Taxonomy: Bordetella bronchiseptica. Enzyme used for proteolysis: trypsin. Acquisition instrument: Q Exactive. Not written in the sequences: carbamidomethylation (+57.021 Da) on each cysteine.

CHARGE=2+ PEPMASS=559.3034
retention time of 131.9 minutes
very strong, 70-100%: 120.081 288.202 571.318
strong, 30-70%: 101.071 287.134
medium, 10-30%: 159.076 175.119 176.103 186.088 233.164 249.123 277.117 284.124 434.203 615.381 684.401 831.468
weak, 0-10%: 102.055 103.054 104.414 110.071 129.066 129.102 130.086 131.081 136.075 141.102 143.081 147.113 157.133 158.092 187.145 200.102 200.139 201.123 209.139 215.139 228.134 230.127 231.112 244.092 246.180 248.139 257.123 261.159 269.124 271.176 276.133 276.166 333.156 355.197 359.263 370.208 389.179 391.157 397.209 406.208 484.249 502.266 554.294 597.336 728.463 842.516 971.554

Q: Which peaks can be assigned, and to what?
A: 101.071 Imm-Q; 120.081 Imm-F; 131.081 a_2; 158.092 y_1-NH3; 159.076 b_2; 175.119 y_1; 186.088 int(GQ); 233.164 int(FI-CO); 248.139 int(QF-CO); 261.159 int(FI); 269.124 b_3-H2O; 271.176 y_2-NH3; 276.133 int(QF); 284.124 int(PAD); 287.134 b_3; 288.202 y_2; 333.156 int(GQF); 397.209 int(IPAD); 406.208 a_4; 434.203 b_4; 554.294 y_5-NH3; 571.318 y_5; 684.401 y_6; 831.468 y_7

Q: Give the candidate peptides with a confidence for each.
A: TGQFIPADLR
Assignment confidence: 99%
Next best: none found

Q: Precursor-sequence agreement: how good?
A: Taking 559.3037 as the calculated m/z, the error equals -0.5 ppm.

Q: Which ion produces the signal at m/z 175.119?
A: m/z 175.119: y_1, the last residue (R), charge 1+.